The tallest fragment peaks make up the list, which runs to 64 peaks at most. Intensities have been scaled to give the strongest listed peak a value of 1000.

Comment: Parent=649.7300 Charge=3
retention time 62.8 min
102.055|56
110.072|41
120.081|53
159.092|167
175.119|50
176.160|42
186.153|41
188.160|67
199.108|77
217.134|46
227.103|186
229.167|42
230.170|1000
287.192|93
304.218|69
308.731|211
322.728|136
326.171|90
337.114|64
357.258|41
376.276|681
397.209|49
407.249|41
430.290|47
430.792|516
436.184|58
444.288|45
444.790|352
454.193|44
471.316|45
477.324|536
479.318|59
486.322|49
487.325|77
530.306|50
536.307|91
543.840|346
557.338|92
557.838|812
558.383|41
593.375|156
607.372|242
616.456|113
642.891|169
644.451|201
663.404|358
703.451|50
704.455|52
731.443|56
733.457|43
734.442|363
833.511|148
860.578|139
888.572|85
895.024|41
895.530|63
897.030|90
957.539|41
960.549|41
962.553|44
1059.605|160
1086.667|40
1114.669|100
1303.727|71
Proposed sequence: [TMT6plex]-GK[TMT6plex]PFPEVAWTK[TMT6plex]
P(correct): 0.99
Alternatives: none in contention
Modified residues: a TMT 6/10/11-plex tag on the N-terminus, a TMT 6/10/11-plex tag on K2 and a TMT 6/10/11-plex tag on K11
Molecular formula: C85[13C]12H150N17[15N]3O21
Calculated mass: 1946.1598 Da
Precursor mass error: +4.3 ppm
Cleavages seen: 9 of 10
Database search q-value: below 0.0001
Protein match: Titin (Ttn, A2ASS6)
Residues: 20016-20026
Neutral mass: 1946.168 Da
Residues the ladder does not order: P3-F4
Peak identities: cleaved tag (230.170) | b6++ (557.838) | y1 (376.276) | y2 (477.324) | y4 (734.442) | y3 (663.404) | b4++ (444.790) | b7++ (607.372) | b2 (644.451) | int. PE (227.103) | b8++ (642.891) | imm W (159.092) | y7 (1059.605) | y5 (833.511) | a4 (860.578) | b2++ (322.728) | a2 (616.456) | b6 (1114.669) | b1 (287.192) | int. PEV (326.171) | b4 (888.572) | int. PE-CO (199.108) | y9 (1303.727) | imm E (102.055) | imm F (120.081) | y7++ (530.306) | int. PEVA (397.209) | y6 (962.553) | a6 (1086.667)

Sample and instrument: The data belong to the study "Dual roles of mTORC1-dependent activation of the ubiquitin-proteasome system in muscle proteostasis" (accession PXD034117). The sample was obtained from Mus musculus. Sample details: material: skeletal muscle. The digestion used trypsin. MS/MS acquired on Q Exactive HF.